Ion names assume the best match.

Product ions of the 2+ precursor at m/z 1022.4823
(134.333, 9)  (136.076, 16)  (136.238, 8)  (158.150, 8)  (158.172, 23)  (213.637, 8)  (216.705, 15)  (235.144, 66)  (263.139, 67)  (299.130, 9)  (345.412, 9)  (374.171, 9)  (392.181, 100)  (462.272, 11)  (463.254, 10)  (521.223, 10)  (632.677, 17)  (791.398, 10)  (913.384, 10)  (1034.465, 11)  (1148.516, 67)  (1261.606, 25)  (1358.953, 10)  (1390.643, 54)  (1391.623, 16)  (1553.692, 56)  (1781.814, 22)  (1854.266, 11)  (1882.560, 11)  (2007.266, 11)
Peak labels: 136.08: immonium Y, 235.14: a2, 263.14: b2, 374.17: b3-H2O, 392.18: b3, 462.27: y4, 521.22: int(EVYE), 791.40: y7, 1034.47: y9, 1148.52: y10, 1261.61: y11, 1390.64: y12, 1553.69: y13, 1781.81: y15
Top hit: YVEVYEINNEDVDALMK (0.99)
Modifications: none
Elemental formula: C90H138N20O32S
Monoisotopic mass: 2042.9507 Da
Precursor error: -0.3 ppm
Intensity explained: 74%
Bond coverage: 9 of 16
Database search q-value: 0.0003
Source protein: G-rich sequence factor 1 (GRSF1, Q12849)
Location: 221-237
Species: Homo sapiens
Stretches of unproven order: Y1-V2, N9-E10, D11-D13, A14-K17

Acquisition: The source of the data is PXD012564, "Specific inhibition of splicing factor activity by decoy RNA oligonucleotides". The sample was sourced from Homo sapiens. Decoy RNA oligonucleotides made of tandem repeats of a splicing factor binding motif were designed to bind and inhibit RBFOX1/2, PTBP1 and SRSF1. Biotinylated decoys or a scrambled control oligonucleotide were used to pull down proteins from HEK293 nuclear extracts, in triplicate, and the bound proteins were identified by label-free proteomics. The digesting enzyme was trypsin. Analysis was carried out on Q Exactive. Where isotope peaks gave a fragment's charge, it was converted to its singly charged m/z.